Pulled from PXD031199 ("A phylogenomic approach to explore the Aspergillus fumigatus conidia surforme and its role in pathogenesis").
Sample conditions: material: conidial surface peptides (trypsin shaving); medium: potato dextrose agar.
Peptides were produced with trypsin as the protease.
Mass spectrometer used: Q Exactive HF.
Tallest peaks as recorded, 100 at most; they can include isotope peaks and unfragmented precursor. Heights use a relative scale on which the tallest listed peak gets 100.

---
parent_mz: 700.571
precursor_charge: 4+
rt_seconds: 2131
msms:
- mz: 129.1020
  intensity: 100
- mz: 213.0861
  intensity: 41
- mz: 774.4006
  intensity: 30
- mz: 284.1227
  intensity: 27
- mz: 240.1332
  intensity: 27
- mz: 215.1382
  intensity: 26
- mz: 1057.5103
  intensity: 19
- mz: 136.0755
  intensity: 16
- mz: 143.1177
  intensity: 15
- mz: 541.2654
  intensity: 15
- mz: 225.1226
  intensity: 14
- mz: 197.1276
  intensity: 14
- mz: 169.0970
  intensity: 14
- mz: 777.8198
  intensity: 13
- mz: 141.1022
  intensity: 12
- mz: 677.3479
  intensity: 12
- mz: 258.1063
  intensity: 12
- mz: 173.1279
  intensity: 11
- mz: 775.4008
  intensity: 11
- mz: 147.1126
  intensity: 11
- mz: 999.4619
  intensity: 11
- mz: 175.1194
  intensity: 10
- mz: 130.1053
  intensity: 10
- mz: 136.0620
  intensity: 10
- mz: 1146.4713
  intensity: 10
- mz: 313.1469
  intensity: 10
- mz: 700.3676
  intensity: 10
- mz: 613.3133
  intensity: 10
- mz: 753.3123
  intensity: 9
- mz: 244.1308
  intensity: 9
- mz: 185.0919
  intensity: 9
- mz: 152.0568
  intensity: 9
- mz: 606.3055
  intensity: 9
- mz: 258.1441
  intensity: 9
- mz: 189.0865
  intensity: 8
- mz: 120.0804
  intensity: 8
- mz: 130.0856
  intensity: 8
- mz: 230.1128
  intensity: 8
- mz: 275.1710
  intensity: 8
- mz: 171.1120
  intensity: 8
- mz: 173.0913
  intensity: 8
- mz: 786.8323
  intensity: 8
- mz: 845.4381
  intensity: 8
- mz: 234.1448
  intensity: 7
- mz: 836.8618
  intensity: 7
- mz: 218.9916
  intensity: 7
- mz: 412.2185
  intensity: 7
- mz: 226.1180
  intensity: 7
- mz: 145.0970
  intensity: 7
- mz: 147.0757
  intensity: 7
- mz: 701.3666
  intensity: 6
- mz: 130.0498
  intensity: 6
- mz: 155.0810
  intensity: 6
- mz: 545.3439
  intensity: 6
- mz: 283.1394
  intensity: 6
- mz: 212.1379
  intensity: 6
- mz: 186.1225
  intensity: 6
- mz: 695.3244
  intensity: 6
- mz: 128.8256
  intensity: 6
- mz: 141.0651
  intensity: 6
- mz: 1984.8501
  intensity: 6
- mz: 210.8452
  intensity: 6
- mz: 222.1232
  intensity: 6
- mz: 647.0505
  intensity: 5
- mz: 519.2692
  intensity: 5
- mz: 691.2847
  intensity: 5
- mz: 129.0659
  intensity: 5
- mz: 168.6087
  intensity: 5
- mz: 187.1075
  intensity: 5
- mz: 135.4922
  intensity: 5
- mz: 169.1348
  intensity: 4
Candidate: STSSAAGHYHM(+15.99)GPGGSAVAPDAPASGVEKS
P(correct): 0.90
Alternatives: -
Modifications: oxidation on M11 | Elemental formula: C116H179N35O44S | Monoisotopic mass: 2798.2566 Da | Intensity explained: 35% | Bonds covered: 10 of 29 | Observed mass: 2798.255 Da
Identified fragments:
y8	774.4006
int. APD	284.1227
int. APA	240.1332
y11	1057.5103
imm. Y	136.0755
int. PASGVE	541.2654
b17-H2O^2+	777.8198
y7	677.3479
b3-H2O	258.1063
y8 isotope	775.4008
b11	1146.4713
int. SGV	244.1308
y6	606.3055
int. SAV	258.1441
b2	189.0865
int. SAA	230.1128
y3-H2O^2+	173.0913
b17^2+	786.8323
y9	845.4381
y2	234.1448
int. PASGV	412.2185
int. SGV-H2O	226.1180
y5	519.2692